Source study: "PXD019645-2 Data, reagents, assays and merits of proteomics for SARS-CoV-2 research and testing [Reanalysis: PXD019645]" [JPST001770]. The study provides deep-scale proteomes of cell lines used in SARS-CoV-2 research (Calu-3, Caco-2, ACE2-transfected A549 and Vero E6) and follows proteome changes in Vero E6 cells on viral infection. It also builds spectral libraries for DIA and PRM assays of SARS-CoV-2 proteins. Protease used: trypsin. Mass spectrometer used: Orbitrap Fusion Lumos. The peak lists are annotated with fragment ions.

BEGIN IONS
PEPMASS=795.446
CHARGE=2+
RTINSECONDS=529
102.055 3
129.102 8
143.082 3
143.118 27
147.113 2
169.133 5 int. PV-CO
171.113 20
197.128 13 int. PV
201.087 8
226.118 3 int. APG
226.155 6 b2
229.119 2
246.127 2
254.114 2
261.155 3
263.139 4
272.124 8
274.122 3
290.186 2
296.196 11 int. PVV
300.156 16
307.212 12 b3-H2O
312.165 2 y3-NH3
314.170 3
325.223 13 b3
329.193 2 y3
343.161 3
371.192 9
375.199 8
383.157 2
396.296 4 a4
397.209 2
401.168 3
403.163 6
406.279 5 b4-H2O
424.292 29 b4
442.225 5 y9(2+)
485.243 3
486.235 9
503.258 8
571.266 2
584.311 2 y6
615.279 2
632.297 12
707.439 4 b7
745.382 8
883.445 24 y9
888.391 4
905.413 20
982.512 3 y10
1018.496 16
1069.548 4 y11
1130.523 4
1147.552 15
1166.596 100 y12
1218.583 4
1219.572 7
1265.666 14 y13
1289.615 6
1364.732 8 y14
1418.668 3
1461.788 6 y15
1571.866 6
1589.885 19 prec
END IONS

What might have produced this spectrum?
KPVVPSVPMASPAPGR [high]

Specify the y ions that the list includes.
y3, y6, y9, y10, y11, y12, y13, y14 and y15.

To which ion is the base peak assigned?
m/z 1166.596 is identified as y12, representing the last 12 residues (PSVPMASPAPGR), charge 1+.

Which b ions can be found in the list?
b2, b3, b4 and b7.

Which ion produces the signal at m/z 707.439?
m/z 707.439 is identified as b7, representing the first 7 residues (KPVVPSV), charge 1+.